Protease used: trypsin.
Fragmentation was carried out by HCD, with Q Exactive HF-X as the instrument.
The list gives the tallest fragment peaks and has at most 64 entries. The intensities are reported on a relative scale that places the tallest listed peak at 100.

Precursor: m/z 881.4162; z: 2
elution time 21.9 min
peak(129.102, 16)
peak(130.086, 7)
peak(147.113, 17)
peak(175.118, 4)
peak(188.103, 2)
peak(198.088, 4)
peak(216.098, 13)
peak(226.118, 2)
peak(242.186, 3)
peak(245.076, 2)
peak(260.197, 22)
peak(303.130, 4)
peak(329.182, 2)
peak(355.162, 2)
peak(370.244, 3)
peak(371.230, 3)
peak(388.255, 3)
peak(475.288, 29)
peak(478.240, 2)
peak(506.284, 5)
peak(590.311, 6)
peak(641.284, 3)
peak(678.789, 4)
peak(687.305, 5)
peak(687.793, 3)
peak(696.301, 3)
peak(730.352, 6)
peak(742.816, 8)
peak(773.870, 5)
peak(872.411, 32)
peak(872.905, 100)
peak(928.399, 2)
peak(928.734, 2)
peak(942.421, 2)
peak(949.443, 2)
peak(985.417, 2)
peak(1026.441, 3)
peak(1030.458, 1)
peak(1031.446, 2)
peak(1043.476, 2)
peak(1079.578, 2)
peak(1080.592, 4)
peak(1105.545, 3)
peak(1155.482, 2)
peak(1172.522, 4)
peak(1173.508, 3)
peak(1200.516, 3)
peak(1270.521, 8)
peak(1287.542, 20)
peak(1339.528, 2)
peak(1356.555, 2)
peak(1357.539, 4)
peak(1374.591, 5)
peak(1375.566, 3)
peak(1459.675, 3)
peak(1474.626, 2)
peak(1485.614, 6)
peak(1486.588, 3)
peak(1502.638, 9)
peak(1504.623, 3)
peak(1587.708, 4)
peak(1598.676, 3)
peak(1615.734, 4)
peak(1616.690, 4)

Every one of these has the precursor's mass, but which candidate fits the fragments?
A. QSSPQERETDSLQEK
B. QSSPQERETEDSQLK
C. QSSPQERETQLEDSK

B
Looking at matched b and y ions, we get 11 for A, 19 for B and 11 for C.

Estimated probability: 99%
Fragment assignments: 129.102 -> y1-H2O | 130.086 -> y1-NH3 | 147.113 -> y1 | 188.103 -> a2 | 198.088 -> b2-H2O | 216.098 -> b2 | 226.118 -> internal PQ | 242.186 -> y2-H2O | 245.076 -> internal ED | 260.197 -> y2 | 303.130 -> b3 | 329.182 -> internal SQL | 355.162 -> internal PQE | 370.244 -> y3-H2O | 371.230 -> y3-NH3 | 388.255 -> y3 | 475.288 -> y4 | 590.311 -> y5 | 678.789 -> b12-H2O++ | 687.793 -> b12++ | 730.352 -> y12++ | 742.816 -> b13-H2O++ | 773.870 -> y13++ | 872.411 -> precursor-H2O++ | 872.905 -> precursor-NH3++ | 942.421 -> b8 | 949.443 -> y8 | 1026.441 -> b9-NH3 | 1043.476 -> b9 | 1105.545 -> y9 | 1155.482 -> b10-NH3 | 1172.522 -> b10 | 1270.521 -> b11-NH3 | 1287.542 -> b11 | 1356.555 -> b12-H2O | 1357.539 -> b12-NH3 | 1374.591 -> b12 | 1485.614 -> b13-NH3 | 1502.638 -> b13 | 1598.676 -> b14-NH3 | 1615.734 -> b14